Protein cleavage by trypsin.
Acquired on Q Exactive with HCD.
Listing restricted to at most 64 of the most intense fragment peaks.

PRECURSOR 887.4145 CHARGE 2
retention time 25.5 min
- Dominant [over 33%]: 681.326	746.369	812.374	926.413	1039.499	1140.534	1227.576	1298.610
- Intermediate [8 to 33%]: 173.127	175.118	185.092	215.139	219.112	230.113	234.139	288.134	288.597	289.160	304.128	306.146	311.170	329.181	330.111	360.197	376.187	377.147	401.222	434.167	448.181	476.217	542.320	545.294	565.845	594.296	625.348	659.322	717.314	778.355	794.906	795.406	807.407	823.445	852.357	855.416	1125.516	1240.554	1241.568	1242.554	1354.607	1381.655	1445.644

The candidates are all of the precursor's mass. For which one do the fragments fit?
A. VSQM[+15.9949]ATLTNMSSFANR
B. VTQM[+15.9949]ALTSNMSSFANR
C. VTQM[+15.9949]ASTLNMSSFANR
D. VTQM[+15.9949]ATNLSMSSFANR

Candidate C, VTQM[+15.9949]ASTLNMSSFANR.

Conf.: very strong, 99%
Ions assigned: 173.127 (a2) | 175.118 (y1) | 215.139 (internal TL) | 219.112 (internal FA) | 230.113 (internal TQ) | 288.134 (internal SFA-18) | 289.160 (y2) | 306.146 (internal SFA) | 311.170 (b3-18) | 329.181 (b3) | 360.197 (y3) | 377.147 (internal TQM[+15.9949]) | 434.167 (internal QM[+15.9949]AS) | 448.181 (internal TQM[+15.9949]A) | 476.217 (b4) | 594.296 (y5) | 681.326 (y6) | 717.314 (b7-18) | 778.355 (y14-18(2+)) | 812.374 (y7) | 855.416 (parent-64(2+)) | 926.413 (y8) | 1039.499 (y9) | 1140.534 (y10) | 1227.576 (y11) | 1298.610 (y12) | 1381.655 (y13-64) | 1445.644 (y13)